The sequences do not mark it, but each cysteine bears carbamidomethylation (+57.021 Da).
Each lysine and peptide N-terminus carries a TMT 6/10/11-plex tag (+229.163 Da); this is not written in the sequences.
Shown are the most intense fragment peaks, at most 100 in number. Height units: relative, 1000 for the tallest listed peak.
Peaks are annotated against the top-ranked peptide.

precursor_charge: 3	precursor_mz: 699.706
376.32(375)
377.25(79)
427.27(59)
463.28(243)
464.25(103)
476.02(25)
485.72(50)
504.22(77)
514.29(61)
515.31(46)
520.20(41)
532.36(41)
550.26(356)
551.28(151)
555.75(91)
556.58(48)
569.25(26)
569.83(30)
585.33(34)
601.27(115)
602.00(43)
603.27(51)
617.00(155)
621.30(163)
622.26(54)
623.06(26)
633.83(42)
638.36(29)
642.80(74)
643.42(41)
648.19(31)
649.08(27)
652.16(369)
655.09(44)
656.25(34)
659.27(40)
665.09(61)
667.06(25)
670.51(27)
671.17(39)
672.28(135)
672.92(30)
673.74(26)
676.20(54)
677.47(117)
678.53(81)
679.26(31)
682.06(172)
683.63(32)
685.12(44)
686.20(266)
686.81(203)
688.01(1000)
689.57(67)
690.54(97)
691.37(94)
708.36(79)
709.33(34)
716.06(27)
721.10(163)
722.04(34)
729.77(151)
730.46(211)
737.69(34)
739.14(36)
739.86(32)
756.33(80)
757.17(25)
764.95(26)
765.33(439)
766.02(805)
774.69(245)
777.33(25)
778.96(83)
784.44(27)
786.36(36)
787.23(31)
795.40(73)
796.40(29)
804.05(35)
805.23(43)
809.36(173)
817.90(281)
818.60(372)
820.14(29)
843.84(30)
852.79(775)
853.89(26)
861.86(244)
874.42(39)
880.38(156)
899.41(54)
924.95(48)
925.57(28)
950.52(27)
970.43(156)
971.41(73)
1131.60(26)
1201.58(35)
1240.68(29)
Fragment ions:
y1 +K	376.32
y2 +S	463.28
y3 +S	550.26
y4 +A	621.30
y5 +S	708.36
y6 +S	795.40
b5	786.36
b6 +L	899.41
b7 +A	970.43
b9 +CA	1201.58
b9++	601.27
b10++ +T	652.16
b13++ +SSA	774.69
b14++ +S	817.90
b15++ +S	861.86
y4-H2O	603.27
y6-H2O	777.33
b11-H2O++	686.20
b12-H2O++	729.77
b13-H2O++	765.33
y9-NH3++ or y9-H2O++	555.75
b14-H2O++ or b14-NH3++	809.36
y1 isotope	377.25
y2 isotope	464.25
y3 isotope	551.28
y4 isotope	622.26
y5 isotope	709.33
y6 isotope	796.40
b7 isotope	971.41
Possible sequences:
1) LEAQDLACATSSASSK (0.90)
PTMs: only the fixed ones
Formula: C81[13C]8H151N21[15N]2O32S
Monoisotopic mass: 2096.0825 Da
Share of listed intensity explained: 40%
Bond coverage: 10 of 15
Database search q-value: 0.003
From protein: Aerobic glycerol-3-phosphate dehydrogenase (glpD, P13035)
Protein positions: 32-47
Taxon: Escherichia coli
Neutral mass: 2096.096 Da

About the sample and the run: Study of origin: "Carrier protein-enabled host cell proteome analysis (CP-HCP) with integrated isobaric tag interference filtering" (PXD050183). organism=Escherichia coli. Sample details: strain: DH5-alpha; material: cell lysate digest; medium: LB broth. Digestion: trypsin. Spectra from Orbitrap Fusion, fragmentation method CID. Low-resolution MS/MS; allow 0.5 m/z on fragment masses.